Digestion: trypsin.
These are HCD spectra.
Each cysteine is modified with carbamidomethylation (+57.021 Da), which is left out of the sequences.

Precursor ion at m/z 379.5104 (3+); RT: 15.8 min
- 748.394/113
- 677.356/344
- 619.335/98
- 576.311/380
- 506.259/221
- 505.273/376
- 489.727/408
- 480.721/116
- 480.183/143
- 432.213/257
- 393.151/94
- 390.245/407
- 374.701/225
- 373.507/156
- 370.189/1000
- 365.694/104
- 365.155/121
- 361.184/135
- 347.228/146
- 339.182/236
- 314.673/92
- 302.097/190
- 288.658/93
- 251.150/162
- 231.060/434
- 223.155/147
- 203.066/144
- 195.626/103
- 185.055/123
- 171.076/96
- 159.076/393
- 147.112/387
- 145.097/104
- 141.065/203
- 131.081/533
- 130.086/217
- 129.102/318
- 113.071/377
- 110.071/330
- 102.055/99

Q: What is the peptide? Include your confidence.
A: GTDDATADSRK [very strong]

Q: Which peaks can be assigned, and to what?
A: 129.102 [y1-18], 130.086 [y1-17], 131.081 [a2], 141.065 [b2-18], 147.112 [y1], 159.076 [b2], 185.055 [int DS-18], 195.626 [y3^2+], 203.066 [int DS], 231.060 [int DD], 288.658 [y5^2+], 302.097 [int DDA], 339.182 [y6^2+], 365.694 [y7-18^2+], 373.507 [precursor-18^3+], 374.701 [y7^2+], 390.245 [y3], 432.213 [y8^2+], 480.721 [y9-18^2+], 489.727 [y9^2+], 505.273 [y4], 576.311 [y5], 677.356 [y6], 748.394 [y7]

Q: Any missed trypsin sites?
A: Uncut after R10; total 1.